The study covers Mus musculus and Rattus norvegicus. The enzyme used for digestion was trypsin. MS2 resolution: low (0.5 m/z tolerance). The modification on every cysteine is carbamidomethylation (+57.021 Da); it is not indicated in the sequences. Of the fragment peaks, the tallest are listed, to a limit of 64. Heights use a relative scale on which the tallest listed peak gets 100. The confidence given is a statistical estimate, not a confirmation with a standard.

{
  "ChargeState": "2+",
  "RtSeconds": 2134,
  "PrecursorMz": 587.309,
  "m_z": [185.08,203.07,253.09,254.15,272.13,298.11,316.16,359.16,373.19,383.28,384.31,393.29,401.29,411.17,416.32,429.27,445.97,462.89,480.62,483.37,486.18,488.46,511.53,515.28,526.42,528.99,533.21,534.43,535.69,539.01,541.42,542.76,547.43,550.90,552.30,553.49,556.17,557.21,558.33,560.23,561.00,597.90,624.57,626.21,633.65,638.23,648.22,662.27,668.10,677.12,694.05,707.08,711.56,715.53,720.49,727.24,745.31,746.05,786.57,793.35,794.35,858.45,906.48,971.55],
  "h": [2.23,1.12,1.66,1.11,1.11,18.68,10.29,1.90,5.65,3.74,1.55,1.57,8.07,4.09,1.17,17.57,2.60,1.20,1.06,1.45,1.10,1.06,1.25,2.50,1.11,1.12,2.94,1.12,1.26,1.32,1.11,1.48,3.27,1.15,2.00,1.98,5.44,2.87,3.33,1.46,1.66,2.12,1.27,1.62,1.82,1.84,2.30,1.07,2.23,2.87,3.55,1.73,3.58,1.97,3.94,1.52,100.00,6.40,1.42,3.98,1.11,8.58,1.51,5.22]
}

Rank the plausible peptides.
{"TTLLPDSSPSR": "almost certain"}

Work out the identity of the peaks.
* 745.31 = y7
* 298.11 = b3-H2O
* 429.27 = b4
* 316.16 = b3
* 858.45 = y8
* 401.29 = a4
* 373.19 = y7++
* 411.17 = b4-H2O
* 533.21 = y5
* 515.28 = y5-H2O
* 648.22 = y6
* 185.08 = b2-H2O

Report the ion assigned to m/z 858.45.
The ion observed at m/z 858.45 is y8. It represents the last 8 residues (LPDSSPSR), charge 1+.